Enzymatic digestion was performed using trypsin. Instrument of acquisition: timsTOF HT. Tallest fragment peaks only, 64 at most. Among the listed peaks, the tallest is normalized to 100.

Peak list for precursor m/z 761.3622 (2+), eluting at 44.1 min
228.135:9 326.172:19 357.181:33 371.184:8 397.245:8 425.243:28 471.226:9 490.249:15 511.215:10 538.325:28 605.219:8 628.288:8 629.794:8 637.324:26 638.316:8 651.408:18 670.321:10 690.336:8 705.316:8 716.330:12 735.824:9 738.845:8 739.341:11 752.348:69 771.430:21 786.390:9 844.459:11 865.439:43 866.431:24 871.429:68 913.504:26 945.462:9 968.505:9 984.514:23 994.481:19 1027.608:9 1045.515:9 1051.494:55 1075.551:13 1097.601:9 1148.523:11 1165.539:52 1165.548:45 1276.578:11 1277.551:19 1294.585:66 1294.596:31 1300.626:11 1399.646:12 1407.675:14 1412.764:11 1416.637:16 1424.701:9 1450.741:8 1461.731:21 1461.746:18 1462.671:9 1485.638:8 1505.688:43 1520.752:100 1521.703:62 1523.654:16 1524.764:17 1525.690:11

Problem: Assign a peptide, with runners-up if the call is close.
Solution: NLENGEIDFDDLK
Assignment confidence: 0.99

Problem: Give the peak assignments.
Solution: 228.135 b2 | 357.181 b3 | 471.226 b4 | 490.249 y4 | 511.215 b5-NH3 | 637.324 y5 | 752.348 y6 | 865.439 y7 | 994.481 y8 | 1051.494 y9 | 1148.523 y10-NH3 | 1165.539 y10 | 1276.578 y11-H2O | 1277.551 y11-NH3 | 1294.585 y11 | 1407.675 y12

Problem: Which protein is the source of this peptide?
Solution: glycine dehydrogenase (aminomethyl-transferring) (gcvP, A0A3M7TGG4), residues 618 to 630.